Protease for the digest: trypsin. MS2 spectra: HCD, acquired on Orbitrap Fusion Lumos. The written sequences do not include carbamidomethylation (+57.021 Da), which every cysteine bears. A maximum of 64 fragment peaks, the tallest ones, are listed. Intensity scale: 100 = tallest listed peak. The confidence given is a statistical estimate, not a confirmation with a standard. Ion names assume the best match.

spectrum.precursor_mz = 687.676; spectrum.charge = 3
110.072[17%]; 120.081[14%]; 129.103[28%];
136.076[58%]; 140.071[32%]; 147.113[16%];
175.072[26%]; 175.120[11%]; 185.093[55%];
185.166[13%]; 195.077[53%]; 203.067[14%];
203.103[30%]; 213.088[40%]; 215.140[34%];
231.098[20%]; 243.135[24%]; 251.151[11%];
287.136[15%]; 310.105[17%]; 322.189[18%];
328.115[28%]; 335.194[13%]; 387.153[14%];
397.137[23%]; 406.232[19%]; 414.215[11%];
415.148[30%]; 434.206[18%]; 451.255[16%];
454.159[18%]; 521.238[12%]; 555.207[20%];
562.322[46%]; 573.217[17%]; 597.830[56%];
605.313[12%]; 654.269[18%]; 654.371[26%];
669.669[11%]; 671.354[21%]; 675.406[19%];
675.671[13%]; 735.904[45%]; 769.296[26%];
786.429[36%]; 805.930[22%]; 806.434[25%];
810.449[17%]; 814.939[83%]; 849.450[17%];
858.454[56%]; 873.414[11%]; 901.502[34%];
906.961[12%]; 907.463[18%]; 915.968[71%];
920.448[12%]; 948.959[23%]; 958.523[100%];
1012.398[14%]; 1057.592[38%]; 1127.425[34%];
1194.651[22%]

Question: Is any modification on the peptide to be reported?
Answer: Nope.

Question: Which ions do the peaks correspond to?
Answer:
147.113: y1 +K
335.194: y3 +ST
406.232: y4 +A
562.322: y6 +GV
675.406: y7 +I
901.502: y9 +PE
451.255: y9 2+
958.523: y10 +G
1057.592: y11 +V
1194.651: y12 +H
597.830: y12 2+
654.371: y13 2+ +I
735.904: y14 2+ +Y
786.429: y15 2+ +T
814.939: y16 2+ +G
858.454: y17 2+ +S
915.968: y18 2+ +D
231.098: b2 +ET
129.103: y1-H2O
805.930: y16-H2O 2+
849.450: y17-H2O 2+
906.961: y18-H2O 2+
907.463: y18-NH3 2+
213.088: b2-H2O
328.115: b3-H2O
415.148: b4-H2O
573.217: b6-H2O
948.959: b19-H2O 2+
203.103: a2
175.072: internal-DS-CO
203.067: internal-DS
215.140: internal-EI-CO
243.135: internal-EI
251.151: internal-IH
414.215: internal-YIH
110.072: imm(H)
136.076: imm(Y)
806.434: y16-H2O 2+ 13C

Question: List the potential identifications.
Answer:
  ETDSGTYIHVGPEIGVASTK	very strong

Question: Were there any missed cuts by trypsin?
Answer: The peptide contains none.

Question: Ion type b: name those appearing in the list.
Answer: b2.

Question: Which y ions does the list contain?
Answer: y1, y3, y4, y6, y7, y9, y10, y11, y12, y13, y14, y15, y16, y17 and y18.

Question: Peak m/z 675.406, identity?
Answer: The peak at m/z 675.406 comes from y7, that is, the last 7 residues (IGVASTK), charge 1+.